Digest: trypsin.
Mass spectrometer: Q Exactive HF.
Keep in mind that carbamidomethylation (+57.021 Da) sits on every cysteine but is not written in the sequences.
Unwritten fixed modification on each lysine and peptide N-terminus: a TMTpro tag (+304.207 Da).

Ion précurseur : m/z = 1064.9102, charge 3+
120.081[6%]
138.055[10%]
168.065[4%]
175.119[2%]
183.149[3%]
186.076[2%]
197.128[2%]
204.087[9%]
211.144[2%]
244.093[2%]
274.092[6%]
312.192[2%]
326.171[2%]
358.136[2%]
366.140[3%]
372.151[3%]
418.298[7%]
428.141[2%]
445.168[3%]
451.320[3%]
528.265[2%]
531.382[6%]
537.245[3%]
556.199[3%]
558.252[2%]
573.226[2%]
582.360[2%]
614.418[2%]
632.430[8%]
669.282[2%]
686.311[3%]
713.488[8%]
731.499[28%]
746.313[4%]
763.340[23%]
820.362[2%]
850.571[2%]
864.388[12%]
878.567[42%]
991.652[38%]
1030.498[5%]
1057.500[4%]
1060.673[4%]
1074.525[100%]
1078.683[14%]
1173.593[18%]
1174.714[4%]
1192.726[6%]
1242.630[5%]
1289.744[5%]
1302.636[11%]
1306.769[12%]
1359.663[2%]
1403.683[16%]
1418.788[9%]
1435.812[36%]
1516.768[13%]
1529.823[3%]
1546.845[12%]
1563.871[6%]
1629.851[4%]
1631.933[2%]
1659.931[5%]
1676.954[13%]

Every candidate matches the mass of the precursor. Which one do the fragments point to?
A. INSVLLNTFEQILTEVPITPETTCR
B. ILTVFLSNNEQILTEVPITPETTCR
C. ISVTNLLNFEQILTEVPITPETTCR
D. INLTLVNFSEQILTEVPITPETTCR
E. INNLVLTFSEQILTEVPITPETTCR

Option B, ILTVFLSNNEQILTEVPITPETTCR.

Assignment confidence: confident, 99%
Assigned peaks:
immonium F 120.081
y1 175.119
int(PI-CO) 183.149
int(VP) 197.128
int(PI) 211.144
int(NE) 244.093
int(PIT) 312.192
int(EVP) 326.171
int(NNE) 358.136
int(NEQ) 372.151
b1 418.298
int(SNNE) 445.168
b2 531.382
y4 537.245
b3-H2O 614.418
b3 632.430
b4-H2O 713.488
b4 731.499
y6-NH3 746.313
y6 763.340
a5 850.571
y7 864.388
b5 878.567
b6 991.652
y9-NH3 1057.500
b7-H2O 1060.673
y9 1074.525
b7 1078.683
y10 1173.593
b8-H2O 1174.714
b8 1192.726
b9-NH3 1289.744
y11 1302.636
b9 1306.769
y12 1403.683
b10-NH3 1418.788
b10 1435.812
y13 1516.768
b11-NH3 1546.845
b11 1563.871
y14 1629.851
b12-NH3 1659.931
b12 1676.954